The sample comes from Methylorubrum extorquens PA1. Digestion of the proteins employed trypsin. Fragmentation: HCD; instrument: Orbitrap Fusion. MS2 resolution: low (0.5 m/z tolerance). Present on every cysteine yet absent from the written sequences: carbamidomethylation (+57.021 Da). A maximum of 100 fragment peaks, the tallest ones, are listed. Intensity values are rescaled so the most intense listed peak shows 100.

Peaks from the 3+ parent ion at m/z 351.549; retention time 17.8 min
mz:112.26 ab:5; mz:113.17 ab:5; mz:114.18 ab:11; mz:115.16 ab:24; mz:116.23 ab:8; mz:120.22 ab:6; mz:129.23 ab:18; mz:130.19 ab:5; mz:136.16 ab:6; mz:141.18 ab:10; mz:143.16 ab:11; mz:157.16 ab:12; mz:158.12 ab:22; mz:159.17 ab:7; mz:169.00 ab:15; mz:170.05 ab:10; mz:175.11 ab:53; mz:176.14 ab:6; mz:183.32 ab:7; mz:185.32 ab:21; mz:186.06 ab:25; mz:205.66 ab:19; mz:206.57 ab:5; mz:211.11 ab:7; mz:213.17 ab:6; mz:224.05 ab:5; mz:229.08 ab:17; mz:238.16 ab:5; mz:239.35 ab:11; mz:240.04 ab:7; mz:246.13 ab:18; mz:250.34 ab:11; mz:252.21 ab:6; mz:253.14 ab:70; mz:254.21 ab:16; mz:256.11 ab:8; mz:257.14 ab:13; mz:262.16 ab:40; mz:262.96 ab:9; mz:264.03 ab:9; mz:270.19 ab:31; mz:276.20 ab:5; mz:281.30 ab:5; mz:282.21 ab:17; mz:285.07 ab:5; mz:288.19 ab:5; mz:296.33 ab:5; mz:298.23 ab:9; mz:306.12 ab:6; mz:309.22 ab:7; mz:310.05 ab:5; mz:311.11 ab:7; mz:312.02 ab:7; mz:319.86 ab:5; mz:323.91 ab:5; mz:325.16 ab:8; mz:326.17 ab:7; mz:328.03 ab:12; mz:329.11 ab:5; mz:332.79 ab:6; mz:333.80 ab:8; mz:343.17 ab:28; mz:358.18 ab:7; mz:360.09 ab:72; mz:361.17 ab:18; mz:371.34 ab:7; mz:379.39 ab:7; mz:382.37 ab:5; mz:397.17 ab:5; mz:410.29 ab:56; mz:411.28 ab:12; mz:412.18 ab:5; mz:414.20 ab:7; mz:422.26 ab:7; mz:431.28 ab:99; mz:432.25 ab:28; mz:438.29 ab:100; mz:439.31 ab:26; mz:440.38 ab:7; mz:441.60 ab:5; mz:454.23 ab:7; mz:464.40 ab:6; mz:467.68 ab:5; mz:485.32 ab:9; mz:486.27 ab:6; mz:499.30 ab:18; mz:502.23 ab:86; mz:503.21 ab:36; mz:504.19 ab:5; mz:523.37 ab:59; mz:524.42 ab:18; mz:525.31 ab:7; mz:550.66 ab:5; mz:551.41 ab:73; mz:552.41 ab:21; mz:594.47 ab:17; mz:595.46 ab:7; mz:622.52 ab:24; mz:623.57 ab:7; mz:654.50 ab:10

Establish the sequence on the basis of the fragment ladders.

Neutral mass 1051.625 Da (precursor m/z 351.549, 3+).

The y series goes from the C-terminus, and its starting value is water plus a proton (19.018):
y1 175.11: +156.09 = R
y2 246.13: +71.02 = A
y3 360.09: +113.96 = N
y4 431.28: +71.19 = A
y5 502.23: +70.95 = A
Subtracting the last y ion from MH+: 550.40 = a gap (residues unknown)

Take a proton (1.007) as the start and read the b series from the N-terminus:
b2 270.19: +269.18 = tentatively L/I + R, order unknown
b4 438.29: +168.10 = tentatively A + P, order unknown
b5 551.41: +113.12 = L/I

Together the steps give [269.18][168.10]LAANAR, with each open stretch written as its mass. L = Leu or Ile.

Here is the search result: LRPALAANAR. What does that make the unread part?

Gap 269.18 -> LR (269.185)
Gap 168.10 -> PA (168.090)
Total: 1051.625 Da calculated, 1051.625 Da from the precursor.

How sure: 99%
Ion assignments: 158.12 y(1)-NH3, 175.11 y(1), 229.08 y(2)-NH3, 246.13 y(2), 253.14 b(2)-NH3, 270.19 b(2), 343.17 y(3)-NH3, 360.09 y(3), 361.17 y(3) iso1, 431.28 y(4), 432.25 y(4) iso1, 438.29 b(4), 439.31 b(4) iso1, 502.23 y(5), 503.21 y(5) iso1, 551.41 b(5), 552.41 b(5) iso1